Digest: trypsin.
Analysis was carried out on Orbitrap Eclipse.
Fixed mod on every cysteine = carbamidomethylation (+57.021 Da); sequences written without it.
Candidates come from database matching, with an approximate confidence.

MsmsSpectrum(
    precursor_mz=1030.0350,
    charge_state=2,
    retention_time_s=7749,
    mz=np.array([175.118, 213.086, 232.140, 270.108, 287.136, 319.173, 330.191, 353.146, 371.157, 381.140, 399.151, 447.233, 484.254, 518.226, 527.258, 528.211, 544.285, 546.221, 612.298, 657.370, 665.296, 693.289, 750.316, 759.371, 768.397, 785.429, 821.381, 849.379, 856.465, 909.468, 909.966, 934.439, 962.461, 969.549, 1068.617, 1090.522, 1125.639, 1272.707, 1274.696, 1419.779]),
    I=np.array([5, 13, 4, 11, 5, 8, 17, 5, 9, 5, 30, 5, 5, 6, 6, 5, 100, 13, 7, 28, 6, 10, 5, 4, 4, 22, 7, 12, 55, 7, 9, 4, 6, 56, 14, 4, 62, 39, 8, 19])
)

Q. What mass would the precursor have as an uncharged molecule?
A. 2058.055 Da, where the mass equals 2 times (m/z − 1.00728).

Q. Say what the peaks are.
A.
- 175.118: y1
- 213.086: int PD
- 232.140: y2
- 270.108: int PDG
- 319.173: y3
- 399.151: int PDGE
- 447.233: y5
- 527.258: y6-17
- 544.285: y6
- 546.221: int PDGEF
- 657.370: y7
- 693.289: int PDGEFF
- 768.397: y8-17
- 785.429: y8
- 856.465: y9
- 909.468: y18^2+
- 909.966: y18^2+ isotope
- 934.439: b9
- 969.549: y10
- 1068.617: y11
- 1090.522: b11
- 1125.639: y12
- 1272.707: y13
- 1419.779: y14

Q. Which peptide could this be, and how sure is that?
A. AGLPDGEFFGVIAQLPGASGR
P(correct): 99%

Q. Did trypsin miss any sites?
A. Zero missed sites.

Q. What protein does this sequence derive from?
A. Probable glycine dehydrogenase (decarboxylating) (gcvP, P9WN53), residues 205 to 225.